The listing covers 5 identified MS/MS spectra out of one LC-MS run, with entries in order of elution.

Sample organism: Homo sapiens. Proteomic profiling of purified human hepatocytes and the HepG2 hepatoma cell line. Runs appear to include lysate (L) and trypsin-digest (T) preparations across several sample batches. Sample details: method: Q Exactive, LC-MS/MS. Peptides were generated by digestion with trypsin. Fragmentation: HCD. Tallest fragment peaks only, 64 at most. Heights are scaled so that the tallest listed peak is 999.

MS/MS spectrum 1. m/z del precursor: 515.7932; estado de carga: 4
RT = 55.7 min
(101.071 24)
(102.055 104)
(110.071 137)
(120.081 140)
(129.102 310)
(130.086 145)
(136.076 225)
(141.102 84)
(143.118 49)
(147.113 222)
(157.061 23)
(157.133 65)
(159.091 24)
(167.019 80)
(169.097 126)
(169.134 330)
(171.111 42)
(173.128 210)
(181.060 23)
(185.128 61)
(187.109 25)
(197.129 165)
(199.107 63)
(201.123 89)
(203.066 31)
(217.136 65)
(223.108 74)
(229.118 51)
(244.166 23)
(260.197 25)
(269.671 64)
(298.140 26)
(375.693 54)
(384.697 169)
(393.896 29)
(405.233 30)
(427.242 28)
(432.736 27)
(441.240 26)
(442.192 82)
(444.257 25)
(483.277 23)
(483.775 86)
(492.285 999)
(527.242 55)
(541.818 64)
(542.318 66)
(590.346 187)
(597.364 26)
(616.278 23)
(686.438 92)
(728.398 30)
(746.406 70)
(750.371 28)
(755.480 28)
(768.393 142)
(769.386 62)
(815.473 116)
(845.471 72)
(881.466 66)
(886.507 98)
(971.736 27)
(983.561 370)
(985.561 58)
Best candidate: PTKPAASDLPVPAEGVRNIK
Conf.: near certain
Other possibilities: nothing close
Formula: C91H154N26O28
Matched intensity: 70%
Backbone bonds with an ion: 9 of 19
Protein's organism: Homo sapiens
Fragment ions:
immonium E 102.055
y(1)-18 129.102
y(1)-17 130.086
PA-28 internal 141.102
y(1) 147.113
PA internal 169.097
PV-28 internal 169.134
a(2) 171.111
PV internal 197.129
b(2) 199.107
DL-28 internal 201.123
SD internal 203.066
DL internal 229.118
y(2) 260.197
PAE internal 298.140
b(8)-18(2+) 375.693
b(8)(2+) 384.697
y(11)(3+) 393.896
GVRN internal 427.242
b(9)(2+) 441.240
PAASD internal 442.192
y(9)-18(2+) 483.277
y(9)-17(2+) 483.775
y(9)(2+) 492.285
y(10)(2+) 541.818
y(10)(2+) 13C 542.318
y(11)(2+) 590.346
b(8)-18 750.371
b(8) 768.393
y(7) 815.473
b(9) 881.466
y(8) 886.507
y(9) 983.561

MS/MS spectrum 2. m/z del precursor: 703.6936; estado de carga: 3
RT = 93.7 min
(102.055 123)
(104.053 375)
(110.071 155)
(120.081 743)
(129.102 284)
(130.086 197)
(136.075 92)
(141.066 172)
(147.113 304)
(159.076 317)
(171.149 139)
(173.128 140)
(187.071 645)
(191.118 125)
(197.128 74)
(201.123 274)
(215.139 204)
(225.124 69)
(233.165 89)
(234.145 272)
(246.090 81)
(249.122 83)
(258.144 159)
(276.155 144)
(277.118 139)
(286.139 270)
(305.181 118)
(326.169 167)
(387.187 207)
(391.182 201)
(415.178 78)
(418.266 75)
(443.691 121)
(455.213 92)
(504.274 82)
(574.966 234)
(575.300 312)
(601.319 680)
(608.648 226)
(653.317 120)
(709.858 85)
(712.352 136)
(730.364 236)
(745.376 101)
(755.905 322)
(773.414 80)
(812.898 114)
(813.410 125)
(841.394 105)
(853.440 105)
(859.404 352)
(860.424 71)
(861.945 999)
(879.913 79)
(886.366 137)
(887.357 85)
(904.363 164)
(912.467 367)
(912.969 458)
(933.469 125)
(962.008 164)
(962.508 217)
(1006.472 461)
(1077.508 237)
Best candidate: GEVTPDHLIRMSPEELASK
Conf.: near certain
Other possibilities: nothing close
Formula: C90H149N25O31S
Matched intensity: 48%
Backbone bonds with an ion: 8 of 18
Protein's organism: Homo sapiens
Fragment ions:
immonium E 102.055
immonium M 104.053
immonium H 110.071
y(1)-18 129.102
y(1)-17 130.086
y(1) 147.113
a(2) 159.076
b(2) 187.071
y(4)-17(2+) 201.123
y(2) 234.145
a(3) 258.144
b(3) 286.139
y(3) 305.181
b(4) 387.187
y(4) 418.266
y(16)(3+) 608.648
y(13)(2+) 755.905
y(15)(2+) 861.945
y(16)(2+) 912.467
y(16)(2+) 13C 912.969
y(17)(2+) 962.008
y(17)(2+) 13C 962.508
Apparently also in the isolation window: MNAQETATGMAFEEPIDEK [z=3] - b(2) 246.090, y(2) 276.155, y(3) 391.182, y(5) 601.319, y(6) 730.364, y(7) 859.404, y(8) 1006.472, y(9) 1077.508

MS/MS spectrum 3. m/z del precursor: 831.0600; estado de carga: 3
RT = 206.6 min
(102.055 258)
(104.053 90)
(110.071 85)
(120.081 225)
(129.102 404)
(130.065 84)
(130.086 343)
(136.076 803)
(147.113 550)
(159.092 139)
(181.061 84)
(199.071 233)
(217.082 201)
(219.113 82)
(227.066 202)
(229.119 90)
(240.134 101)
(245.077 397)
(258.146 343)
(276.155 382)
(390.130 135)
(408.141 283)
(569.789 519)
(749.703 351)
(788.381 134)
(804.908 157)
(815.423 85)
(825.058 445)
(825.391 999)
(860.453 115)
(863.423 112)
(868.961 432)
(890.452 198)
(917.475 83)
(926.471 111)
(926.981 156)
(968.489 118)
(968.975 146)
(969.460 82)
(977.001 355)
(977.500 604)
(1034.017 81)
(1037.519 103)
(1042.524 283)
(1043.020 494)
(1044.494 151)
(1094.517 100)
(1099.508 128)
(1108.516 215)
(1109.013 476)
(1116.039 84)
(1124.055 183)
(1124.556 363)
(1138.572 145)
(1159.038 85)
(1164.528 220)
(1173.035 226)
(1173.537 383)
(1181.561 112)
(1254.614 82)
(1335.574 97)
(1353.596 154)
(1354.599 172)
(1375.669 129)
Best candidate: EDYMTDLRTLDTFLRSEEEK
Conf.: near certain
Other possibilities: nothing close
Formula: C106H167N27O40S
Matched intensity: 85%
Backbone bonds with an ion: 11 of 19
Protein's organism: Homo sapiens
Fragment ions:
a(1) 102.055
immonium M 104.053
immonium F 120.081
y(1)-18 129.102
y(1)-17 130.086
immonium Y 136.076
y(1) 147.113
a(2) 217.082
b(2)-18 227.066
DL internal 229.119
b(2) 245.077
y(2)-18 258.146
y(2) 276.155
b(3)-18 390.130
b(3) 408.141
y(9)(2+) 569.789
y(18)(3+) 749.703
prec-18(3+) 825.058
prec-17(3+) 825.391
y(14)-17(2+) 860.453
y(14)(2+) 868.961
y(7) 890.452
y(15)-18(2+) 917.475
y(15)(2+) 926.471
y(16)-17(2+) 968.489
y(16)(2+) 977.001
y(16)(2+) 13C 977.500
y(17)-17(2+) 1034.017
y(8) 1037.519
y(17)(2+) 1042.524
y(17)(2+) 13C 1043.020
b(18)-18(2+) 1099.508
b(18)(2+) 1108.516
b(18)(2+) 13C 1109.013
y(18)(2+) 1124.055
y(18)(2+) 13C 1124.556
y(9) 1138.572
b(19)-17(2+) 1164.528
b(19)(2+) 1173.035
b(19)(2+) 13C 1173.537
y(19)(2+) 1181.561
b(11)-18 1335.574
b(11) 1353.596
b(11) 13C 1354.599

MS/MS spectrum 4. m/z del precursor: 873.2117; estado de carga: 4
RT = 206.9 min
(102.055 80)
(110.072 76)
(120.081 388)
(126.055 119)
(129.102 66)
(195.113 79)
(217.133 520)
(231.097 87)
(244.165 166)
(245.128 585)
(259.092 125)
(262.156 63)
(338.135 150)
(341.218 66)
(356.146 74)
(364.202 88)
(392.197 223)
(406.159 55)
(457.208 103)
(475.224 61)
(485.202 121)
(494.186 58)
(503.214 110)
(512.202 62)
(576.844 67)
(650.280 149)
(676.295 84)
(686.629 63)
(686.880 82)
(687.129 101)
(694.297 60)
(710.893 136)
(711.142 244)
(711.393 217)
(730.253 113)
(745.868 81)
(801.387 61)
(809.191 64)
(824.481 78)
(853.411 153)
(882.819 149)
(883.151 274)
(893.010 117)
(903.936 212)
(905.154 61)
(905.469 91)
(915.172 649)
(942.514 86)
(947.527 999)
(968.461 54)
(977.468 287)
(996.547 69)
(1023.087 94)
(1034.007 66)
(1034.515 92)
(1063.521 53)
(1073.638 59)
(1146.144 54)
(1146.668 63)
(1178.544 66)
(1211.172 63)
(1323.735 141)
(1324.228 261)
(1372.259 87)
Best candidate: EEPFFPPPEEFVFIHAVPVEERVRTAVPPK
Conf.: very likely
Other possibilities: nothing close
Formula: C166H245N39O44
Matched intensity: 65%
Backbone bonds with an ion: 13 of 29
Protein's organism: Homo sapiens
Fragment ions:
a(1) 102.055
immonium H 110.072
immonium F 120.081
y(1)-18 129.102
PP internal 195.113
PF-28 internal 217.133
a(2) 231.097
y(2) 244.165
PF internal 245.128
b(2) 259.092
b(3)-18 338.135
y(3) 341.218
b(3) 356.146
PFF internal 392.197
EEF internal 406.159
b(4)-18 485.202
b(4) 503.214
y(10)(2+) 576.844
b(5) 650.280
y(15)(2+) 824.481
y(23)(3+) 882.819
y(23)(3+) 13C 883.151
y(16)(2+) 893.010
y(24)(3+) 915.172
y(25)(3+) 947.527
y(26)(3+) 996.547
y(18)(2+) 1023.087
y(20)(2+) 1146.144
y(23)(2+) 1323.735
y(23)(2+) 13C 1324.228
y(24)(2+) 1372.259

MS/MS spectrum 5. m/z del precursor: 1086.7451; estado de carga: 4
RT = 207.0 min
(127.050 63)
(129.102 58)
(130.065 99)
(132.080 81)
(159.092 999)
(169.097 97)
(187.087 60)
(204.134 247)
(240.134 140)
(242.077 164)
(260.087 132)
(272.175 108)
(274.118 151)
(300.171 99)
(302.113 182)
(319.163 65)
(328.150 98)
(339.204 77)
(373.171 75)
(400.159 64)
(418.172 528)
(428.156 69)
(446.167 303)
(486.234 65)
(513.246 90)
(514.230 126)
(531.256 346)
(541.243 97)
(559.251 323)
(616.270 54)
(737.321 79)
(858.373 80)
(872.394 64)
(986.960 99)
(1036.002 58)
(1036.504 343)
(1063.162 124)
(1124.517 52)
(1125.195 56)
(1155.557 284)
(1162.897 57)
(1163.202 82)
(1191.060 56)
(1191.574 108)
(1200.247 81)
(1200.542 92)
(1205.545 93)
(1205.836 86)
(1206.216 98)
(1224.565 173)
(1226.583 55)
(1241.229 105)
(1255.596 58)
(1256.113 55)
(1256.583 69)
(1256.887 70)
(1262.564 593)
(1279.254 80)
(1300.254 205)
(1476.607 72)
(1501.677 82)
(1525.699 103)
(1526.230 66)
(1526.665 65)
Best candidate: GSDWLGDQDAIHYM(ox)TEQAPAAVVELENYGMPFSRTEDGK
Conf.: very likely
Other possibilities: nothing close
Formula: C188H279N49O66S2
Matched intensity: 69%
Backbone bonds with an ion: 13 of 38
Protein's organism: Homo sapiens
Fragment ions:
b(2)-18 127.050
y(1)-18 129.102
immonium W 159.092
AP internal 169.097
y(2) 204.134
APA internal 240.134
b(3)-18 242.077
b(3) 260.087
WL-28 internal 272.175
DW-28 internal 274.118
WL internal 300.171
DW internal 302.113
y(3) 319.163
PAAV internal 339.204
a(4) 418.172
b(4)-18 428.156
b(4) 446.167
a(5) 531.256
b(5)-18 541.243
b(5) 559.251
b(6) 616.270
y(15)(2+) 872.394
y(18)(2+) 1036.002
y(9) 1036.504
y(21)(2+) 1155.557
y(22)(2+) 1191.060
y(11) 1224.565
y(34)(3+) 1262.564
y(35)(3+) 1300.254
y(13) 1501.677